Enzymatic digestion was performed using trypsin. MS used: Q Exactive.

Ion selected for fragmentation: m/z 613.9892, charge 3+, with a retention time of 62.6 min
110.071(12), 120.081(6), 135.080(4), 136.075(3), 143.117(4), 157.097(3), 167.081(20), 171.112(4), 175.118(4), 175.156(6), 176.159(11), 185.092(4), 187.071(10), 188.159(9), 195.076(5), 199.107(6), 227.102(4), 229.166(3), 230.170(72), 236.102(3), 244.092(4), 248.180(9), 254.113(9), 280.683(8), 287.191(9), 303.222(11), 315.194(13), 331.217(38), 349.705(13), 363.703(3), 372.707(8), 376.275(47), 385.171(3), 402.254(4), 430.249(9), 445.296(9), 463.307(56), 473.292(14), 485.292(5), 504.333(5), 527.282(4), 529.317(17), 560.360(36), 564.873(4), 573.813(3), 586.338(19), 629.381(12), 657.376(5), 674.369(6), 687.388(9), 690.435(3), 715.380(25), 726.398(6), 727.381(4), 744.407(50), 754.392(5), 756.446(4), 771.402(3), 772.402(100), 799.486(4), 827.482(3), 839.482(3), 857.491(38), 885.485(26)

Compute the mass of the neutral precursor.
Neutral mass = 3 × (m/z − 1.00728) = 1838.946 Da.

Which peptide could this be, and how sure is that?
[+229.1629]-TPTGEGLLDS[+79.9663]PSK[+229.1629] (confident)

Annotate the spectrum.
376.275 y1; 463.307 y2; 560.360 y3; 280.683 y3^2+; 331.217 b1; 529.317 b3; 586.338 b4; 715.380 b5; 772.402 b6; 885.485 b7; 445.296 y2-18; 629.381 y4-98; 315.194 y4-98^2+; 744.407 y5-98; 372.707 y5-98^2+; 857.491 y6-98; 754.392 b6-18; 303.222 a1; 687.388 a5; 143.117 int GL-28; 157.097 int PS-28; 167.081 int PS-18; 171.112 int GL; 185.092 int PS; 187.071 int GE; 199.107 int PT; 244.092 int GEG; 385.171 int PTGE; 230.170 cleaved tag

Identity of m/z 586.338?
What appears at m/z 586.338 is b4, namely the first 4 residues (TPTG), charge 1+.

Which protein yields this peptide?
Supervillin (SVIL, O95425), residues 1111 to 1123.

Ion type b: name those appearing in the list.
b1, b3, b4, b5, b6 and b7.